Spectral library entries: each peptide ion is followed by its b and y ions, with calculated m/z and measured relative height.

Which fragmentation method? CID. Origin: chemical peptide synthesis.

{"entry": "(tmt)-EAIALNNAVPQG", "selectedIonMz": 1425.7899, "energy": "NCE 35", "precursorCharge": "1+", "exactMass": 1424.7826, "m_z": [430.250,543.334,614.371,727.455,841.498,955.541,1026.578,1125.646,1350.758], "I": [2.0,5.0,6.0,8.0,6.0,10.0,40.0,100.0,3.0], "annotation": ["b2","b3","b4","b5","b6","b7","b8","b9","b11"]}

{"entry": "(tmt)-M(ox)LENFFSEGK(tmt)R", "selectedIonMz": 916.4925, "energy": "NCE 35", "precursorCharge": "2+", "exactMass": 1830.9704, "m_z": [377.206,490.290,532.377,589.398,607.330,619.332,671.851,718.441,728.393,733.375,805.473,829.437,880.444,952.541,1027.512,1099.610,1114.544,1213.653,1243.587,1342.695,1455.779,1657.866], "I": [10.7,5.4,3.6,100.0,8.9,17.9,3.6,7.1,19.6,8.9,39.3,8.9,14.3,19.6,10.7,12.5,5.4,53.6,37.5,12.5,26.8,19.6], "annotation": ["b1","b2","y2","y3","y8 2+","b3","y9 2+","y4","y10 2+","b4","y5","b10 2+","b5","y6","b6","y7","b7","y8","b8","y9","y10","b10"]}

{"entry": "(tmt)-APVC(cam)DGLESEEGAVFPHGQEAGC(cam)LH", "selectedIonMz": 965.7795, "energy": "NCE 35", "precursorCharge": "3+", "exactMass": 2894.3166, "m_z": [301.207,343.650,398.260,407.679,429.191,486.213,497.328,504.719,553.246,557.250,626.780,657.359,676.314,686.293,711.833,740.344,772.386,804.865,814.351,829.408,869.386,871.373,912.902,942.492,977.423,1008.432,1012.983,1033.965,1041.494,1062.476,1071.534,1105.484,1158.566,1170.044,1205.563,1234.073,1249.539,1252.553,1287.609,1298.066,1314.089,1351.621,1370.631,1416.651,1422.658,1473.673,1479.680,1544.710,1608.722,1643.778,1790.847], "I": [3.0,13.0,1.0,1.0,4.0,7.0,2.0,20.0,21.0,12.0,21.0,3.0,9.0,10.0,7.0,24.0,18.0,11.0,13.0,13.0,9.0,37.0,44.0,15.0,2.0,18.0,18.0,9.0,16.0,4.0,46.0,100.0,10.0,24.0,14.0,6.0,1.0,48.0,11.0,4.0,9.0,13.0,59.0,13.0,2.0,6.0,6.0,10.0,3.0,17.0,14.0], "annotation": ["b1","y6 2+","b2","y7 2+","y3","y4","b3","y9 2+","y10 2+","y5","y11 2+","b4","y12 2+","y6","y13 2+","y14 2+","b5","y15 2+","y7","b6","y16 2+","y8","y17 2+","b7","y18 2+","y9","b17 2+","y19 2+","b18 2+","y20 2+","b8","y10","b9","b20 2+","b21 2+","b22 2+","y23 2+","y11","b10","y24 2+","b23 2+","y12","b24 2+","b11","y13","b12","y14","b13","y15","b14","b15"]}

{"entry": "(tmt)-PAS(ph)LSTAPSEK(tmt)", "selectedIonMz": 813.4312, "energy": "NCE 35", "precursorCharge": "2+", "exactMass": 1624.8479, "m_z": [376.276,398.260,474.764,650.323,689.403,760.440,765.375,861.488,937.459,948.520,1061.604,1250.587], "I": [6.0,2.0,2.0,1.0,10.0,4.0,100.0,2.0,1.0,3.0,5.0,2.0], "annotation": ["y1","b2","y7 2+","y10 2+","y4","y5","b5","y6","b7","y7","y8","b10"]}

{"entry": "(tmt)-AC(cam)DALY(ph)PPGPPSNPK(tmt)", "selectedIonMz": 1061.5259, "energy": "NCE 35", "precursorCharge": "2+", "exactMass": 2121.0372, "m_z": [376.276,461.238,463.269,473.328,560.322,576.265,587.371,647.302,674.403,681.836,760.386,771.456,773.897,831.411,868.509,925.530,1003.416,1022.583,1100.469,1119.636,1254.543,1351.595,1362.666,1448.648,1475.750,1546.787,1649.723,1746.776], "I": [6.0,2.0,1.0,15.0,2.0,25.0,3.0,12.0,1.0,1.0,14.0,3.0,1.0,1.0,16.0,15.0,100.0,22.0,3.0,85.0,9.0,1.0,8.0,2.0,3.0,11.0,4.0,1.0], "annotation": ["y1","b2","y7 2+","y2","y9 2+","b3","y3","b4","y4","y10 2+","b5","y5","y12 2+","y13 2+","y6","y7","b6","y8","b7","y9","b9","b10","y10","b11","y11","y12","b13","b14"]}

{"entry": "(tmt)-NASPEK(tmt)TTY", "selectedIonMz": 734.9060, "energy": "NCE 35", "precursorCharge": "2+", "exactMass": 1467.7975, "m_z": [344.213,415.250,484.269,502.282,543.321,563.303,593.845,599.335,644.369,728.378,741.434,870.477,967.530,1054.562,1085.635,1125.599], "I": [41.0,42.0,7.0,64.0,46.0,1.0,46.0,1.0,46.0,15.0,29.0,4.0,100.0,51.0,2.0,29.0], "annotation": ["b1","b2","y6 2+","b3","b6 2+","y8 2+","b7 2+","b4","b8 2+","b5","y4","y5","y6","y7","b6","y8"]}

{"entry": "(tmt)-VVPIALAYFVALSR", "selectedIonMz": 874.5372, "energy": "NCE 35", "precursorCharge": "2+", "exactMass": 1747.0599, "m_z": [329.239,375.235,428.307,446.272,525.360,545.341,612.361,638.444,660.887,692.409,709.481,710.422,822.565,855.472,893.602,926.509,1039.594,1056.666,1110.631,1203.734,1223.715,1302.802,1320.767,1373.839,1419.836,1573.956], "I": [26.0,2.0,34.0,4.0,2.0,2.0,1.0,7.0,1.0,3.0,15.0,7.0,5.0,5.0,6.0,8.0,8.0,4.0,10.0,2.0,4.0,4.0,100.0,2.0,23.0,1.0], "annotation": ["b1","y3","b2","y4","b3","y5","y11 2+","b4","y12 2+","y6","b5","y13 2+","b6","y7","b7","y8","y9","b8","y10","b9","y11","b10","y12","b11","y13","b13"]}

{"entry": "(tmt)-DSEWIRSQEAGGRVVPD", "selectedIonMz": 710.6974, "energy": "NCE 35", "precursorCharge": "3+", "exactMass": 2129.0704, "m_z": [231.098,330.166,345.197,385.711,429.234,432.229,450.233,508.772,514.262,552.288,561.272,585.336,616.317,635.829,642.357,680.838,692.371,699.378,716.357,744.868,747.351,770.416,773.378,785.410,849.932,851.429,860.435,893.448,899.458,900.963,950.497,1016.536,1027.517,1114.549], "I": [18.4,2.0,15.3,1.0,2.0,4.1,2.0,12.2,2.0,4.1,33.7,3.1,17.4,9.2,6.1,52.0,12.2,19.4,11.2,8.2,26.5,33.7,16.3,33.7,12.2,11.2,17.4,84.7,13.3,21.4,100.0,3.1,3.1,14.3], "annotation": ["y2","y3","b1","y8 2+","y4","b2","y9 2+","b6 2+","y10 2+","b7 2+","b3","y5","b8 2+","y12 2+","y6","b9 2+","y13 2+","y7","b10 2+","b11 2+","b4","y8","b12 2+","y14 2+","y15 2+","b13 2+","b5","y16 2+","y9","b14 2+","b15 2+","b6","y10","y11"]}

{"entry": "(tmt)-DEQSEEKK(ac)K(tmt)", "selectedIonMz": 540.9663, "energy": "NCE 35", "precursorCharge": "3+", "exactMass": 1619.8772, "m_z": [188.642,273.694,337.742,345.197,376.276,402.263,466.784,474.240,510.300,546.381,574.330,602.298,623.312,638.851,674.476,689.330,803.519,818.373,932.561,947.416,1075.510], "I": [2.0,17.0,34.0,10.0,100.0,42.0,7.0,19.0,20.0,84.0,9.0,24.0,48.0,9.0,20.0,19.0,7.0,63.0,1.0,49.0,12.0], "annotation": ["y1 2+","y2 2+","y3 2+","b1","y1","y4 2+","y5 2+","b2","y6 2+","y2","y7 2+","b3","b8 2+","y8 2+","y3","b4","y4","b5","y5","b6","b7"]}

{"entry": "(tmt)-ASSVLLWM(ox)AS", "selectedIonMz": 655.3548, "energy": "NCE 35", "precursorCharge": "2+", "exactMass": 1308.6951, "m_z": [324.122,475.271,510.202,574.340,623.286,687.424,736.370,800.508,835.438,986.587,1133.623], "I": [35.0,2.5,65.0,22.5,37.5,27.5,17.5,100.0,2.5,80.0,5.0], "annotation": ["y3","b3","y4","b4","y5","b5","y6","b6","y7","b7","b8"]}